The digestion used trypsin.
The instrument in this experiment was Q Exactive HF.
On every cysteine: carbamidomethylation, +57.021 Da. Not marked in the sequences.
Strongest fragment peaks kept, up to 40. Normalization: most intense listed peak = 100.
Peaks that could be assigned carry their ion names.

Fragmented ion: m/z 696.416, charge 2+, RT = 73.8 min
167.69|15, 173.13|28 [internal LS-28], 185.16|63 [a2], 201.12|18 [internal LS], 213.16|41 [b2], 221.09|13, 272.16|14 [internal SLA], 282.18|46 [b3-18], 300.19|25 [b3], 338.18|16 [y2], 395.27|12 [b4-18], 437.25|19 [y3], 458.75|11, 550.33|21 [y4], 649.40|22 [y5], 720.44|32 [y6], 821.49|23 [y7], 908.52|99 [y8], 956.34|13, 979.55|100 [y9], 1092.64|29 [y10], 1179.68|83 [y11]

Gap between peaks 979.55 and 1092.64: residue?
Gap: 113.09 | Match: leucine or isoleucine (L/I) | Residue mass: 113.08

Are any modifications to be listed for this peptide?
No reportable modification.

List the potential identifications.
VLSLASTAVLVYR (prob. 99%)

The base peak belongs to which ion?
The annotation at m/z 979.55 is y9, which stands for the last 9 residues (ASTAVLVYR), charge 1+.

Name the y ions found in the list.
y2, y3, y4, y5, y6, y7, y8, y9, y10 and y11.